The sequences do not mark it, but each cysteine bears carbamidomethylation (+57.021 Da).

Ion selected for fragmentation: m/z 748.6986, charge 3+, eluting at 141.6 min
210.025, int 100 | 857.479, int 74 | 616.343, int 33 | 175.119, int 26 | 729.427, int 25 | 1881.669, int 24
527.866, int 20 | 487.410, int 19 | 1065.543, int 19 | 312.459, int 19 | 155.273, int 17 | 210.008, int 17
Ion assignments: 175.119: y1, 616.343: y5, 729.427: y6, 857.479: y8
Match: GWGEAEEITDAEVGAIEQALR
How sure: 0.60
Other contenders: something unlisted, probability 0.40
Precursor neutral mass: 2243.074 Da

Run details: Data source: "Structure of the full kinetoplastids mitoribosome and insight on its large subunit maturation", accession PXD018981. Species in the dataset: Leishmania tarentolae and Trypanosoma cruzi cruzi. Digestion was done with trypsin. Source instrument: Q Exactive.